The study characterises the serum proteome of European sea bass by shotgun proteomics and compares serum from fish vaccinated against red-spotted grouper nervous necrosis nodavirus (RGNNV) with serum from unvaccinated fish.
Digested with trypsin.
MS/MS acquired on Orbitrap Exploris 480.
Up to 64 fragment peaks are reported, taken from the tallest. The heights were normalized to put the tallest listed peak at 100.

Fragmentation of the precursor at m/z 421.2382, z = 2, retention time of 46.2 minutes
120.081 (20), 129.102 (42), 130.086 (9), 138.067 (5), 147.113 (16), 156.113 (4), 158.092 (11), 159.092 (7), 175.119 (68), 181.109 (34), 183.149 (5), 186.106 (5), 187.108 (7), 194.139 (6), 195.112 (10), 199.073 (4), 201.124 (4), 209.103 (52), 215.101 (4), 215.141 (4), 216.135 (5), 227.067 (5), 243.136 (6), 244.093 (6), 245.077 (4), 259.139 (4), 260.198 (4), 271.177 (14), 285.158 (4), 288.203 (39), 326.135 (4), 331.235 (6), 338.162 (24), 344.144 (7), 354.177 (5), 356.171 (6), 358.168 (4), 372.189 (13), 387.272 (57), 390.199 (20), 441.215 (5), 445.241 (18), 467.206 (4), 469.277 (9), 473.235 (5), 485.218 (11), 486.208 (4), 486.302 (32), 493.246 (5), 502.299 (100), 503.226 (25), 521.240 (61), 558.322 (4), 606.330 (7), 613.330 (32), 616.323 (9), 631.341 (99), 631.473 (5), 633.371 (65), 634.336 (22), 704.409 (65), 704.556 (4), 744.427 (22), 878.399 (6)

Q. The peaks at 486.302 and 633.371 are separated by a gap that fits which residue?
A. Measured gap 147.069 versus residue mass 147.068: a match to phenylalanine (F).

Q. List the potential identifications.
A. HAFPITR
Estimated confidence: high

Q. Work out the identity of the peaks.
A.
immonium F: 120.081
y1-NH3+: 158.092
y1+: 175.119
a2+: 181.109
b2+: 209.103
y2-NH3+: 259.139
b3-H2O+: 338.162
b3+: 356.171
y4-NH3+: 469.277
y4+: 486.302
y5+: 633.371
y6+: 704.409

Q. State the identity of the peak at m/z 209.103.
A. The peak at m/z 209.103 is b2+: the first 2 residues (HA), charge 1+.

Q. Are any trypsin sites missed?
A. Zero missed sites.

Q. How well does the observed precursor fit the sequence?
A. With a calculated m/z of 421.2376, the error comes to +1.5 ppm.

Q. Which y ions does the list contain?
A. y1, y4, y5 and y6.